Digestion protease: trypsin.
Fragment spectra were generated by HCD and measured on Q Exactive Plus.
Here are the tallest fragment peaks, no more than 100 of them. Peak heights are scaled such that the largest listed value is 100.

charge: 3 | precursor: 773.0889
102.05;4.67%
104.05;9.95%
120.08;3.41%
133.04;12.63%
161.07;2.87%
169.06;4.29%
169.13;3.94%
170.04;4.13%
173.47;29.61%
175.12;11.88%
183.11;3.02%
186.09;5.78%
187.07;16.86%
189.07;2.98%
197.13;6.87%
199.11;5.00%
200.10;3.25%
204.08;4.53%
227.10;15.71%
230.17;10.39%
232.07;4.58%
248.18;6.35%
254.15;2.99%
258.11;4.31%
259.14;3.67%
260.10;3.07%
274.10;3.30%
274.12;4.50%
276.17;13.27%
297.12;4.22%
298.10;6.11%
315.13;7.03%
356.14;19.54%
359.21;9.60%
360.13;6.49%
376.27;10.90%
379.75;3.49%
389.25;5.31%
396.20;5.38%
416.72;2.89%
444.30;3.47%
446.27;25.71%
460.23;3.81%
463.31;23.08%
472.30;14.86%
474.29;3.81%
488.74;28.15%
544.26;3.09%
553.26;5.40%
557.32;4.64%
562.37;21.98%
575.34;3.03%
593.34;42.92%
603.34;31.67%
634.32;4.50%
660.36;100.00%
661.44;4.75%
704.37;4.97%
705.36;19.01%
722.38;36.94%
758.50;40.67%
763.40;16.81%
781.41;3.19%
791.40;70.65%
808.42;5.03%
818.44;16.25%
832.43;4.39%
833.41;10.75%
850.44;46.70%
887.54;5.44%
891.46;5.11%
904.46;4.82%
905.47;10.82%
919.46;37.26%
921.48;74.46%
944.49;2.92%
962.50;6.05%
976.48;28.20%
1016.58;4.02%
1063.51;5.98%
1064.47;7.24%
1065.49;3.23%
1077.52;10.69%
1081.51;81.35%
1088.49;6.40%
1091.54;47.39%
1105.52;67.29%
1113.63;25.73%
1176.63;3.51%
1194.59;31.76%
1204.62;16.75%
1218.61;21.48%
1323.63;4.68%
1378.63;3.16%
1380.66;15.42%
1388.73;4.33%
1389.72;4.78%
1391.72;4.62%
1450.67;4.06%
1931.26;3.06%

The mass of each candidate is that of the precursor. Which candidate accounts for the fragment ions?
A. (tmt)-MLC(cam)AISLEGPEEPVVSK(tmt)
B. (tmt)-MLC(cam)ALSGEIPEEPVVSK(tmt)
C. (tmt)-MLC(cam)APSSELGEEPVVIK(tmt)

Option B: (tmt)-MLC(cam)ALSGEIPEEPVVSK(tmt). b and y ions with a match: 16 for A, 18 for B and 7 for C.

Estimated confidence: 0.99
Peak annotations:
m/z 102.05: imm E
m/z 104.05: imm M
m/z 133.04: imm C(cam)
m/z 230.17: whole tag
m/z 376.27: y1+
m/z 379.75: y5++
m/z 463.31: y2+
m/z 474.29: b2+
m/z 557.32: y8++
m/z 562.37: y3+
m/z 634.32: b3+
m/z 661.44: y4+
m/z 705.36: b4+
m/z 758.50: y5+
m/z 818.44: b5+
m/z 887.54: y6+
m/z 905.47: b6+
m/z 944.49: b7-H2O+
m/z 962.50: b7+
m/z 1016.58: y7+
m/z 1091.54: b8+
m/z 1113.63: y8+
m/z 1176.63: a9+
m/z 1204.62: b9+